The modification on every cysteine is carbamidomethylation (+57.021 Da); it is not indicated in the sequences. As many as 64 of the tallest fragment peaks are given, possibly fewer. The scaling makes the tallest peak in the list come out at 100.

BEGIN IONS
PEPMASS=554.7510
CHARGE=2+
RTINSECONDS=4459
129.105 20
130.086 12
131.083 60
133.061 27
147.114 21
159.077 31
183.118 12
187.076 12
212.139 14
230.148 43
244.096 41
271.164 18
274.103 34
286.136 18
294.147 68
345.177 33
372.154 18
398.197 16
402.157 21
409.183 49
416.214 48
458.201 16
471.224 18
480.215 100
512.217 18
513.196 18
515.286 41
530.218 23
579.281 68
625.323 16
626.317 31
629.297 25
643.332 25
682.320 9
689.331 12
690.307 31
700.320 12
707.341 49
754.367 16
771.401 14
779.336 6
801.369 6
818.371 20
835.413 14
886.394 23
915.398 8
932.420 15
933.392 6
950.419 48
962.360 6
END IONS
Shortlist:
1. SADQQVADM(ox)K (prob. 0.99)
PTMs: oxidation on M9
Formula: C43H73N13O19S
Error: +0.7 ppm
Bond coverage: 8 of 9
Stretches of unproven order: S1-A2
Assignments: 130.086: y1-NH3, 131.083: a2, 147.114: y1, 159.077: b2, 274.103: b3, 294.147: y2, 345.177: y3-CH4SO, 372.154: internal-DQQ, 402.157: b4, 409.183: y3, 416.214: y4-CH4SO, 471.224: internal-DQQV, 480.215: y4, 512.217: b5-H2O, 513.196: b5-NH3, 515.286: y5-CH4SO, 530.218: b5, 579.281: y5, 629.297: b6, 682.320: b7-H2O, 689.331: y6-H2O, 690.307: y6-NH3, 700.320: b7, 707.341: y6, 771.401: y7-CH4SO, 818.371: y7-NH3, 835.413: y7, 932.420: y8-H2O, 933.392: y8-NH3, 950.419: y8

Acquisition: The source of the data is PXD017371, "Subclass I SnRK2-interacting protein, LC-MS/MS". Sampled organism(s): Arabidopsis thaliana. Conditions of this sample: material: seedlings, GFP immunoprecipitate; extract: anti-GFP co-immunoprecipitation. Enzyme: trypsin. Instrument of acquisition: TripleTOF 5600.